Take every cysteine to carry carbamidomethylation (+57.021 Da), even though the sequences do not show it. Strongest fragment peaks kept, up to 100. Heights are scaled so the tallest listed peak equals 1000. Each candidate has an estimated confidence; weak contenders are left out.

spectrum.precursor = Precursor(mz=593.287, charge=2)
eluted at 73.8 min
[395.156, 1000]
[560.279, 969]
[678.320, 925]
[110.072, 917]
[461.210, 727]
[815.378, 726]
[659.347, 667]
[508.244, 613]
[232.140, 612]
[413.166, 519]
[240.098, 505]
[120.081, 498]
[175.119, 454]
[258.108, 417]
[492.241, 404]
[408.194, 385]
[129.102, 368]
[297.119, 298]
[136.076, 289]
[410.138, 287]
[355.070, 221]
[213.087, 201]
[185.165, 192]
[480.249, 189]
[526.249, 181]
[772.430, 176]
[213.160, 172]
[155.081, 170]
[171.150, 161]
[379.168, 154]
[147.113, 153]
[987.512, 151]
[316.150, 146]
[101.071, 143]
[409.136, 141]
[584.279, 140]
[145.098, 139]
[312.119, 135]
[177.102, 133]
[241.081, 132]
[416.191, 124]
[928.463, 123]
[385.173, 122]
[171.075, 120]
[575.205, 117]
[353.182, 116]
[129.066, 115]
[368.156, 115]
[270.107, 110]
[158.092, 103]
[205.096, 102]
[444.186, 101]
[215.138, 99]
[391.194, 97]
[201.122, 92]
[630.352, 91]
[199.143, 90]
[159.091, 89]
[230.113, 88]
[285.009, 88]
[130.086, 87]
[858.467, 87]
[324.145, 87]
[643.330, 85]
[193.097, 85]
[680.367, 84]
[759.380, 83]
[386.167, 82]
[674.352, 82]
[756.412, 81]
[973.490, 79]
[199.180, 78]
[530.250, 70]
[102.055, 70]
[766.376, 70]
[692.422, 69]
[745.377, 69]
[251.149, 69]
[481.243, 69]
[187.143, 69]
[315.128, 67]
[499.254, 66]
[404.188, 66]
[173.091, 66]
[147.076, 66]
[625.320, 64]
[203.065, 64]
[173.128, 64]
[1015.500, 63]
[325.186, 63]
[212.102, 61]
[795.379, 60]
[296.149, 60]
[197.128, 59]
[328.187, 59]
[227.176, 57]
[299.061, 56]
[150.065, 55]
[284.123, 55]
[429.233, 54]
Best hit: (fo)-AASLHWTSER (0.90)
Modifications: formylation on the N-terminus
Elemental formula: C51H76N16O17
Matched intensity: 29%
Protein match: Succinate dehydrogenase [ubiquinone] cytochrome b small subunit, mitochondrial (Sdhd, Q9CXV1)
Position in protein: 61-70
Observed mass: 1184.559 Da
Residues whose order the peaks leave open: A1-A2, S8-E9
Annotation:
678.320	y5
110.072	H immonium
815.378	y6
240.098	b3-H2O
175.119	y1
258.108	b3
492.241	y4
408.194	y6²⁺
584.279	precursor-H2O²⁺
928.463	y7
171.075	b2
353.182	b4-H2O
158.092	y1-NH3
391.194	y3
159.091	W immonium
230.113	a3
102.055	E immonium
1015.500	y8
795.379	b7

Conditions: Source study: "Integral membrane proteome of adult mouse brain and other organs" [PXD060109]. The analysed material came from Mus musculus. Sample details: genotype: wild type; material: skeletal muscle; extract: integral membrane fraction (carbonate-extracted); time: adult. The sample was digested using trypsin.